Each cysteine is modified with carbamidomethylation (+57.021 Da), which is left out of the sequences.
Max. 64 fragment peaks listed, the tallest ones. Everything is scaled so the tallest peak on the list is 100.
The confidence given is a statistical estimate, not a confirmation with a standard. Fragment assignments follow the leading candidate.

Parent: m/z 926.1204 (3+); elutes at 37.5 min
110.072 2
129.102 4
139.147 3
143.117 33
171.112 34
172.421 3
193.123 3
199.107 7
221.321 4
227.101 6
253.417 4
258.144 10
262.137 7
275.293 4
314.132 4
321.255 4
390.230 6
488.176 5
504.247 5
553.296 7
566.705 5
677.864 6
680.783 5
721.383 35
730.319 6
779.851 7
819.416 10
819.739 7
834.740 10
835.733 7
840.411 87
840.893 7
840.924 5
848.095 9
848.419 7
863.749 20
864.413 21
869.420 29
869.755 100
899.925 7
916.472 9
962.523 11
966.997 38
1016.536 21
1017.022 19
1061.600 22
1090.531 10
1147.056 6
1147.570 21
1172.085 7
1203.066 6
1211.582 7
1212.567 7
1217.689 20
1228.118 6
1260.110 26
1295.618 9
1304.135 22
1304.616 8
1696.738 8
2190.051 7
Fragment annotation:
m/z 262.137: y2 +DK
m/z 390.230: y3 +K
m/z 553.296: y4 +Y
m/z 721.383: y6 +PA
m/z 962.523: y8 +IQ
m/z 1061.600: y9 +V
m/z 1217.689: y11 +GV
m/z 916.472: y16 2+
m/z 966.997: y17 2+ +T
m/z 1016.536: y18 2+ +V
m/z 1147.056: y20 2+ +NM[Oxidation]
m/z 1211.582: y21 2+ +E
m/z 1260.110: y22 2+ +P
m/z 840.411: y22 3+
m/z 869.420: y23 3+ +S
m/z 171.112: b2 +AV
m/z 258.144: b3 +S
m/z 129.102: y1-H2O
m/z 1203.066: y21-NH3 2+
m/z 1228.118: y22-CH4SO 2+
m/z 143.117: a2
m/z 314.132: internal-SPE
m/z 488.176: internal-PENM[Oxidation]
m/z 110.072: Imm-H
Candidate: AVSPENM[Oxidation]VTFSENHGVVIQPAYKDK (firm, 99%)
Modified residues: oxidation on M7
Precursor mass error: -5.2 ppm
Intensity explained: 52%
Bonds covered: 14 of 24
Protein: OX-2 membrane glycoprotein (CD200, P41217)
Residues: 69-93
Taxon: Homo sapiens
Stretches of unproven order: A1-V2, N6-M7, F10-H14, G15-V16, I18-Q19, P20-A21, D24-K25

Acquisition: The sample under study is from Homo sapiens. Proteolytic enzyme: trypsin. MS2 fragmentation method: HCD.